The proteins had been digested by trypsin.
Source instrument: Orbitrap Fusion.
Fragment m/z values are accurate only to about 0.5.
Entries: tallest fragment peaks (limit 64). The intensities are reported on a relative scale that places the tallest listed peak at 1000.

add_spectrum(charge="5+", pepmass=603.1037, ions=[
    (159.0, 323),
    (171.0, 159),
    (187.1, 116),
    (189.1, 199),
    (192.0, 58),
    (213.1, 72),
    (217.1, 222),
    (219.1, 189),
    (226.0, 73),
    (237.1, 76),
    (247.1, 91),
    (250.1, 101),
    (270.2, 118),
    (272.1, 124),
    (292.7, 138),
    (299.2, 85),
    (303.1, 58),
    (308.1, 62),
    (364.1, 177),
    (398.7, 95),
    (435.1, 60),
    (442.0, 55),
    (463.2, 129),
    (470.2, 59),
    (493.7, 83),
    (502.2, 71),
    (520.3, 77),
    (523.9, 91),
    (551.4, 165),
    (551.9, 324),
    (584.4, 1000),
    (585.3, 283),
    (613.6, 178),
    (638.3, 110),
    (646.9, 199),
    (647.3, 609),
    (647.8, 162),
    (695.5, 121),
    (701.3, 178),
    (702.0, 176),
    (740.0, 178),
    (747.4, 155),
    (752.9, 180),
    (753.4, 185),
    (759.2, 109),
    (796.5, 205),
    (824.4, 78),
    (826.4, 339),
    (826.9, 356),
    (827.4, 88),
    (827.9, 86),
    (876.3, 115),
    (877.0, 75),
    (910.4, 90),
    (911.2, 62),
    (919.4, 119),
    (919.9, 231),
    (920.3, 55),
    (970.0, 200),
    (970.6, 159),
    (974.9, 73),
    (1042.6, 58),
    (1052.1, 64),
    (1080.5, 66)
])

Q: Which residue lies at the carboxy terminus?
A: That is arginine (R).

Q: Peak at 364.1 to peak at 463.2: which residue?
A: The interval measures 99.1 and matches valine (V), residue mass 99.1.

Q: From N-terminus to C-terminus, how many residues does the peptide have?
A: 26 residues in total.

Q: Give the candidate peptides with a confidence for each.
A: TDFVGLNYYTSVFSNHLEKPDPSKPR, 99%

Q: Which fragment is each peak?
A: y2 = 272.1; y5 = 584.4; y5^2 = 292.7; y7 = 796.5; y7^2 = 398.7; y13^2 = 752.9; y14^2 = 826.9; y15^2 = 876.3; y16^2 = 919.9; y16^3 = 613.6; y17^2 = 970.0; y17^3 = 647.3; b2 = 217.1; b3 = 364.1; b4 = 463.2; b5 = 520.3; b7 = 747.4; b8 = 910.4; y4-NH3 = 470.2; y18-H2O^2 = 1042.6; a2 = 189.1; y5+i = 585.3; b8+i = 911.2

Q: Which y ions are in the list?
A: y2, y5, y7, y13, y14, y15, y16 and y17.

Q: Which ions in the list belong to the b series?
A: b2, b3, b4, b5, b7 and b8.